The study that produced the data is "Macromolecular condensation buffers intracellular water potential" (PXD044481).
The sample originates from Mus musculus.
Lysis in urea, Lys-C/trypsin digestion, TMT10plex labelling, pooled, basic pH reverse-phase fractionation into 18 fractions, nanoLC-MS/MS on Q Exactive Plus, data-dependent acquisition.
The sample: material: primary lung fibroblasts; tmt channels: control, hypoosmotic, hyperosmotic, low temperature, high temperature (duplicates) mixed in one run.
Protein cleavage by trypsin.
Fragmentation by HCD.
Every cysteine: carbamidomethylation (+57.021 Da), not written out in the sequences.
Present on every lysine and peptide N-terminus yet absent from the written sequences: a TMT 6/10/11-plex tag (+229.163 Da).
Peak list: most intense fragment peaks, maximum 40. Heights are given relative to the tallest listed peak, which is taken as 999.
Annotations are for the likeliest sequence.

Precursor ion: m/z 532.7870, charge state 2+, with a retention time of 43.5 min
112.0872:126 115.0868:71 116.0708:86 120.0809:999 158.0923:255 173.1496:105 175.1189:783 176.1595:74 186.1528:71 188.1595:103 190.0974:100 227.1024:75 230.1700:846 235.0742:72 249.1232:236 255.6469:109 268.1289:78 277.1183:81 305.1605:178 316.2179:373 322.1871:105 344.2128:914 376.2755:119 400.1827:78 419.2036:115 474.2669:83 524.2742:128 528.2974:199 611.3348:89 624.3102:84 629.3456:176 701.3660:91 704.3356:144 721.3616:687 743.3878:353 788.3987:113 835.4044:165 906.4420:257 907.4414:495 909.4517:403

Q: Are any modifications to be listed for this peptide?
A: None to report.

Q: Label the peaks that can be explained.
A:
112.0872,R-17 immonium
120.0809,F immonium
158.0923,y(1)-17
175.1189,y(1)
230.1700,whole tag
305.1605,y(2)-17
316.2179,a(1)
322.1871,y(2)
344.2128,b(1)
400.1827,int PSTN
419.2036,y(3)-17
524.2742,precursor-17^2
528.2974,b(3)
611.3348,b(4)-18
624.3102,y(5)
629.3456,b(4)
704.3356,y(6)-17
721.3616,y(6)
743.3878,b(5)

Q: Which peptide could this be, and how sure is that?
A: NPSTNFR, 99%

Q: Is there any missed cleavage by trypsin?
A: No.